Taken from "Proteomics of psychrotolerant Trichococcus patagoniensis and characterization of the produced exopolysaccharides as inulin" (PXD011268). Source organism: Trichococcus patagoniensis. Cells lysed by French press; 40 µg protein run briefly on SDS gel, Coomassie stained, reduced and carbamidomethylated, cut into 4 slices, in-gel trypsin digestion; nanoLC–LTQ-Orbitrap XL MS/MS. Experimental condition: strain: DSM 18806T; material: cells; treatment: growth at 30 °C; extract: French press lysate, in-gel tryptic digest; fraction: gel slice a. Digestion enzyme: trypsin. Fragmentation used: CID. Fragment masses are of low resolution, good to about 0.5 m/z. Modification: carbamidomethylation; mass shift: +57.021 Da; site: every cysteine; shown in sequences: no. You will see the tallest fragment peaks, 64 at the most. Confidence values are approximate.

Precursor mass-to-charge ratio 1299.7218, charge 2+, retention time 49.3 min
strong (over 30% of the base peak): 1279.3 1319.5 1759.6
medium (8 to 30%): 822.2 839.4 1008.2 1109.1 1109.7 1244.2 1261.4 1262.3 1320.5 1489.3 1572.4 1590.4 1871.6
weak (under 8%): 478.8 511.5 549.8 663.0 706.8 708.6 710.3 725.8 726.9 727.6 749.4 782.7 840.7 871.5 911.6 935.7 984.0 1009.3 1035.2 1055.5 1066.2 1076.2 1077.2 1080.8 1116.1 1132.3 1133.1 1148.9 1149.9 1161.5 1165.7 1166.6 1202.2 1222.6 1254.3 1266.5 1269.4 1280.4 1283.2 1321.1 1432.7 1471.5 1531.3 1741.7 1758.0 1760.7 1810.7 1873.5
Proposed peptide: IYGYDNLPETLPITPALPTALTPK, probability 0.90
Precursor mass error: +11.5 ppm; Share of listed intensity explained: 67%; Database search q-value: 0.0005; Source protein: Phenylalanine--tRNA ligase beta subunit (pheT, A0A2T5IKM8); Protein positions: 476-499; Organism: Trichococcus patagoniensis; Measured neutral mass: 2597.429 Da
Fragment matches:
1008.2 → y10
1222.6 → y12
1319.5 → y13
1432.7 → y14
1759.6 → y17
1161.5 → y22^2
725.8 → b6
839.4 → b7
1279.3 → b11
1489.3 → b13
1590.4 → b14
1871.6 → b17
1261.4 → b11-18
1471.5 → b13-18
1572.4 → b14-18
822.2 → b7-17 or y8-18
1009.3 → y10+i
1280.4 → b11+i
1320.5 → y13+i
1760.7 → y17+i